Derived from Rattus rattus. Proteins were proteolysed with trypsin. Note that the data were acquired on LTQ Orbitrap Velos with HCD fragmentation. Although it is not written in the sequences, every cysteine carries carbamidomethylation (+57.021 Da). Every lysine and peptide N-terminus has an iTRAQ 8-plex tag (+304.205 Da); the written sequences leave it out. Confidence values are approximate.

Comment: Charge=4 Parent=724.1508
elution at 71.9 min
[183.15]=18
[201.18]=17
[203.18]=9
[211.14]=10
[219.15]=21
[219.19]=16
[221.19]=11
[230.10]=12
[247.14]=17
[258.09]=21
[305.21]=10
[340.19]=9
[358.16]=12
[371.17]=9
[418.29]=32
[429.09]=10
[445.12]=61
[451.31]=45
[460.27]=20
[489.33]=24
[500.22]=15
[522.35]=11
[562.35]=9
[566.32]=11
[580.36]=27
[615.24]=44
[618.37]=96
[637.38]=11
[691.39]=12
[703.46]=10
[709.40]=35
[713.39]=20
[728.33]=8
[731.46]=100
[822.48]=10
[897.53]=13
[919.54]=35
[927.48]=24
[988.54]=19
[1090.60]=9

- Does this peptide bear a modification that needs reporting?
  Modifications to report: none.

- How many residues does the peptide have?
  20 residues long.

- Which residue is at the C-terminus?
  Lysine, K.

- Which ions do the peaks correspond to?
  451.31 -> y1 +K, 580.36 -> y2 +E, 709.40 -> y3 +E, 822.48 -> y4 +L, 919.54 -> y5 +P, 460.27 -> y5^2, 1090.60 -> y7 +GN, 418.29 -> b1 +L, 489.33 -> b2 +A, 618.37 -> b3 +E, 731.46 -> b4 +L, 988.54 -> b6 +PC, 562.35 -> y2-H2O, 691.39 -> y3-H2O, 703.46 -> a4, 183.15 -> int(LP-CO), 211.14 -> int(LP), 219.15 -> int(VF-CO), 230.10 -> int(PC-CO), 247.14 -> int(VF), 258.09 -> int(PC), 340.19 -> int(ELP), 358.16 -> int(LED), 371.17 -> int(LPC), 500.22 -> int(ELPC), 615.24 -> int(PCLED), 728.33 -> int(PCLEDL), 305.21 -> intact tag

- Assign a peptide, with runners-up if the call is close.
  LAELPCLEDLVFVGNPLEEK (confidence 99%)

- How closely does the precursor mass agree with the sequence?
  We calculate m/z 724.1515, so the error is -0.9 ppm.